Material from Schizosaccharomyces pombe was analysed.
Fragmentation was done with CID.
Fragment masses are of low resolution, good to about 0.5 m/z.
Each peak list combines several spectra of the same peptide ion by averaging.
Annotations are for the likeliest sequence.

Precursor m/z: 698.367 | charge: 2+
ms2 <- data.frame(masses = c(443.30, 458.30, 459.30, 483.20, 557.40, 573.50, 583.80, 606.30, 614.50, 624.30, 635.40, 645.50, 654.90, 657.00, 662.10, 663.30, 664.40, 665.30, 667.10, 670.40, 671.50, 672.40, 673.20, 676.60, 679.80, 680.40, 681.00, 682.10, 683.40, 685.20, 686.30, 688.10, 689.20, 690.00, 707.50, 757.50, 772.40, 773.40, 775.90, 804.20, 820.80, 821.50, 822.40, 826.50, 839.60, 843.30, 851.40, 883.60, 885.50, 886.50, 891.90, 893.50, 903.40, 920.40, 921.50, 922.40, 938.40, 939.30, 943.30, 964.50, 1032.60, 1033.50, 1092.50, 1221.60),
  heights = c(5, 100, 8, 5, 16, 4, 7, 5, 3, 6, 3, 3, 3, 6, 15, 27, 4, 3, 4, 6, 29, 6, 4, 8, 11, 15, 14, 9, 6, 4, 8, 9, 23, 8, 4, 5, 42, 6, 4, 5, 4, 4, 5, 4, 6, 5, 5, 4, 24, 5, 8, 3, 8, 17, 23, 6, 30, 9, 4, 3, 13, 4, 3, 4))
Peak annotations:
y4	458.30
y5 +V	557.40
y6 +N	671.50
y7 +T	772.40
y8 +L	885.50
y8^2	443.30
y9 +F	1032.60
b5	624.30
b7 +TN	839.60
b8 +V	938.40
b11 +PGE	1221.60
b5-18	606.30
b6-18	707.50
b7-18	821.50
b7-17	822.40
b8-17	921.50
y4 13C	459.30
y6 13C	672.40
y7 13C	773.40
y8 13C	886.50
b8-17 13C	922.40
b8 13C	939.30
y9 13C	1033.50
Best hit: YSLFLTNVPGER (prob. 99%)
PTMs: none | Monoisotopic mass: 1394.7194 Da | Matched intensity: 55% | Species: Schizosaccharomyces pombe | Order taken from the database: Y1-L3, P9-E11